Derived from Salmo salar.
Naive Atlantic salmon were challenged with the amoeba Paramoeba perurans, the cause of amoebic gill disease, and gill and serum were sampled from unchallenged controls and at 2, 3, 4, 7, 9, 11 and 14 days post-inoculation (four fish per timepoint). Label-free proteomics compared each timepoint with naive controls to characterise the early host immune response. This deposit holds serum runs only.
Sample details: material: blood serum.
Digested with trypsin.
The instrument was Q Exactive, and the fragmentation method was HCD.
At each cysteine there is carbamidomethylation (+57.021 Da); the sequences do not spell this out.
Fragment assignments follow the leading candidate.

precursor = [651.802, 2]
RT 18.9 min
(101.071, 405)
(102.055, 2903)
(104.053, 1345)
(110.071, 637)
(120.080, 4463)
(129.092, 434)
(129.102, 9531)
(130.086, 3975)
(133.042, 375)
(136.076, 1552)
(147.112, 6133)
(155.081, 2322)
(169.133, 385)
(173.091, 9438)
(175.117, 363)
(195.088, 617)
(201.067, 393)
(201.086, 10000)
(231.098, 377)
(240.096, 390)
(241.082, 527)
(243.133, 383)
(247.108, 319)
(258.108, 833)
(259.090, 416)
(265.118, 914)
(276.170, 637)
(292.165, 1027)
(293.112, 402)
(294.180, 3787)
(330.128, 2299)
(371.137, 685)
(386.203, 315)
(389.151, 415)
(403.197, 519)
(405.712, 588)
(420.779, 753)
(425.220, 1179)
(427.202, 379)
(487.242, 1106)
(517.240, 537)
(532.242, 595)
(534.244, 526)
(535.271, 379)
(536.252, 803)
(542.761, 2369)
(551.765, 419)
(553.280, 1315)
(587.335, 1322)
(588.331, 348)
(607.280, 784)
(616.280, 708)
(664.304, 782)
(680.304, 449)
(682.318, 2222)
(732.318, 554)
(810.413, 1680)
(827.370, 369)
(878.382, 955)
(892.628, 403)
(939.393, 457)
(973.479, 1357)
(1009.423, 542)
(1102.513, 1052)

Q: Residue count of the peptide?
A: Residues: 10.

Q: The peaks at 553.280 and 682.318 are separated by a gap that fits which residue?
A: The residue mass of glutamate (E) is 129.043, which matches the gap of 129.038.

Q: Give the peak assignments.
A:
* 101.071 = Imm-Q
* 102.055 = Imm-E
* 104.053 = Imm-M
* 120.080 = Imm-F
* 129.102 = y1-H2O
* 130.086 = y1-NH3
* 136.076 = Imm-Y
* 147.112 = y1
* 173.091 = a2
* 201.086 = b2
* 231.098 = int(EE-CO)
* 240.096 = int(EQ-H2O)
* 241.082 = int(EE-H2O)
* 258.108 = int(EQ)
* 259.090 = int(EE)
* 265.118 = int(EY-CO)
* 276.170 = y2-H2O
* 292.165 = int(YK)
* 293.112 = int(EY)
* 294.180 = y2
* 330.128 = b3
* 371.137 = int(EQM-H2O)
* 386.203 = int(KEQ)
* 389.151 = int(EQM)
* 405.712 = y6^2
* 425.220 = y3
* 487.242 = y7^2
* 517.240 = int(KEQM)
* 535.271 = y4-H2O
* 536.252 = y4-NH3
* 542.761 = y8-H2O^2
* 551.765 = y8^2
* 553.280 = y4
* 607.280 = y9-H2O^2
* 616.280 = y9^2
* 664.304 = y5-H2O
* 682.318 = y5
* 732.318 = b6-H2O
* 810.413 = y6
* 878.382 = b7
* 973.479 = y7
* 1009.423 = b8
* 1102.513 = y8

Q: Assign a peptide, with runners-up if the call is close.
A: AEEYKEQMFK
Est. probability: 99%

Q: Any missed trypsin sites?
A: 1, located after K5.

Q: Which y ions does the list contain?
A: y1, y2, y3, y4, y5, y6, y7, y8 and y9.

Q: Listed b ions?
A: b2, b3, b7 and b8.

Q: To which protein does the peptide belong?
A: Apolipoprotein A-I (apoa1, P27007), residues 208 to 217; the same sequence is also encoded elsewhere (other genes: 2).